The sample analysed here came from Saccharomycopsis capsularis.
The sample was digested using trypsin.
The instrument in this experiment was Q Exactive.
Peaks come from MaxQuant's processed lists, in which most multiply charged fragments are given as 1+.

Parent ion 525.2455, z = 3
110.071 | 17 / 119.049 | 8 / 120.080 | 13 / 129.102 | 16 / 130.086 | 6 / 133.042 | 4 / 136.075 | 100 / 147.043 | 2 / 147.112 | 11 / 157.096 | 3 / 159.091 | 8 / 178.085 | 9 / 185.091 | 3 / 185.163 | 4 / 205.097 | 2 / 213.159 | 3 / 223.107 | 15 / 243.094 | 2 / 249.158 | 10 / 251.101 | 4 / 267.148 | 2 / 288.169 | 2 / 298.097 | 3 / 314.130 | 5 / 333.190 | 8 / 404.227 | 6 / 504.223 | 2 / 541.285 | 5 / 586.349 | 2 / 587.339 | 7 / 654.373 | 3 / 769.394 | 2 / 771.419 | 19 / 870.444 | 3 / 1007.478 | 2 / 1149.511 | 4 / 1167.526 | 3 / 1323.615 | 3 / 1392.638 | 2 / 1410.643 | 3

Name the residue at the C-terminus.
K (lysine).

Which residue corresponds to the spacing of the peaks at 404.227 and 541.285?
Gap of 137.058 observed, consistent with residue mass 137.059 for histidine (H).

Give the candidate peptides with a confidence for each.
  YSGVC(cam)HTDLHAWK (0.99)

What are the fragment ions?
immonium H = 110.071, y1-H2O = 129.102, y1-NH3 = 130.086, immonium C(cam) = 133.042, immonium Y = 136.075, y1 = 147.112, internal GV = 157.096, immonium W = 159.091, a2 = 223.107, b2 = 251.101, internal C(cam)H = 298.097, y2 = 333.190, y3 = 404.227, y4 = 541.285, y5 = 654.373, y6 = 769.394, y7 = 870.444, y9-H2O = 1149.511, y9 = 1167.526, y11 = 1323.615, y12-H2O = 1392.638, y12 = 1410.643

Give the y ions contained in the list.
y1, y2, y3, y4, y5, y6, y7, y9, y11 and y12.

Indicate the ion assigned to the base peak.
m/z 136.075 is identified as immonium Y, representing the immonium ion of tyrosine.

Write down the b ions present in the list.
b2.

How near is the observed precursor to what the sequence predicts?
The calculated value is m/z 525.2454, and the resulting error is +0.2 ppm.